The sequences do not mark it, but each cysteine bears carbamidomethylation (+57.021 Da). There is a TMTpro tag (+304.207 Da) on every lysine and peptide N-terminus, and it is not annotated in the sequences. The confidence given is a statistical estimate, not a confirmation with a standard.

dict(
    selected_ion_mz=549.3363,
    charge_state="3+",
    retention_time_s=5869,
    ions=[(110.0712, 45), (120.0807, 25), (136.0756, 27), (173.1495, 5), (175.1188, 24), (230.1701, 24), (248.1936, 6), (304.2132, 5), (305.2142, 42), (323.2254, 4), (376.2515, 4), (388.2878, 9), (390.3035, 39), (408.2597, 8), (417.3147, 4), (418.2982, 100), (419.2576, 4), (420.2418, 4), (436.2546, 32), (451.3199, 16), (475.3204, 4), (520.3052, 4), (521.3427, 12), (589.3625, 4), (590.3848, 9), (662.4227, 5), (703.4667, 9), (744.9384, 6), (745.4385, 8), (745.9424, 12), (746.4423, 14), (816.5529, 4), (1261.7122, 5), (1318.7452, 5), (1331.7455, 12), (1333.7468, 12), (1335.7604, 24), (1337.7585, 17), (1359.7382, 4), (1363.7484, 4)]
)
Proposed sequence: MILTFEKR
Assignment confidence: 0.95
Also possible: none found
Modified residues: only the fixed ones
Monoisotopic mass: 1644.9882 Da
Precursor mass error: -0.7 ppm
Cleavages seen: 4 of 7
From protein: Beta-catenin-like protein 1 (CTNNBL1, Q8WYA6)
Organism: Homo sapiens
Neutral mass: 1644.987 Da
Residues whose order the peaks leave open: T4-E6
Assignments: 120.0807 imm(F) | 175.1188 y(1) | 304.2132 y(2)^2 | 305.2142 cleaved tag | 408.2597 a(1) | 436.2546 b(1) | 521.3427 a(2) | 590.3848 y(2)-NH3 | 662.4227 b(3)

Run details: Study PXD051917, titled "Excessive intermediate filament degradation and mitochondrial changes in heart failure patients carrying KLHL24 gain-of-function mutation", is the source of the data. Taxonomy: Homo sapiens. The digest was prepared with trypsin. Instrument: Orbitrap Exploris 480, HCD.